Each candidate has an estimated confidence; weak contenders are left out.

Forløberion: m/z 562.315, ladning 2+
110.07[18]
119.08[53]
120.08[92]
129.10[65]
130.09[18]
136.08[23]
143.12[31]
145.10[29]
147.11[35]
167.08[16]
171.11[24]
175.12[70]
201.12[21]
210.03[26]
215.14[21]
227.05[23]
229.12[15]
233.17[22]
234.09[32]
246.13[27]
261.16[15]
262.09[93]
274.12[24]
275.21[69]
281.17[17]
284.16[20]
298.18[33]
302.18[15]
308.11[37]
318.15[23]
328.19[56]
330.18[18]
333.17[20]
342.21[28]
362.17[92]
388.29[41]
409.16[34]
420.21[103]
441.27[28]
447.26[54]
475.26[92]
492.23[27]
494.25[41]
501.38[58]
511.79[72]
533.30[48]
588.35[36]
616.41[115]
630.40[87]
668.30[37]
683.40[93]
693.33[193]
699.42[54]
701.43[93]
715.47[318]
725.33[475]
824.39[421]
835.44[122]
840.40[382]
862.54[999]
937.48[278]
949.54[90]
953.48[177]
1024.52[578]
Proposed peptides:
* TC(cam)FVDLLKK - confident, 99%
PTMs: carbamidomethylation on C2
Chemical formula: C51H86N12O14S
Bond coverage: 8 of 8
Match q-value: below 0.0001
Protein match: IMC sub-compartment protein ISP1 (BN1205_073560, B9PKK4)
Location: 165-173
Species: Toxoplasma gondii
Observed mass: 1122.615 Da
Order not shown by the fragments: none
Identified fragments: imm. F = 120.08, y1-18 = 129.10, y1-17 = 130.09, y1 = 147.11, a2 = 234.09, b2 = 262.09, y2 = 275.21, int(VDL) = 328.19, int(DLL) = 342.21, int(FVD) = 362.17, y3 = 388.29, b3 = 409.16, int(VDLL) = 441.27, int(FVDL) = 475.26, y4 = 501.38, y8(2+) = 511.79, y5 = 616.41, y6 = 715.47, y7 = 862.54
Another precursor seems to contribute: AVIFC(cam)LSADK [z=2] - b2 = 171.11, y4 = 420.21, y5 = 533.30, y6 = 693.33, y7 = 840.40, y8 = 953.48

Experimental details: The study's record names Homo sapiens and Toxoplasma gondii RH. Conditions of this sample: strain: RH AP2XII-1 mAID / AP2XI-2 mAID; material: infected human foreskin fibroblast cells; genotype: AP2XII-1 and AP2XI-2 conditional double knockdown (auxin-inducible degron); treatment: indole-3-acetic acid (AP2 depletion); time: 48 h; medium: DMEM with 10% fetal bovine serum. The protease used was trypsin. Instrument for these spectra: Q Exactive HF.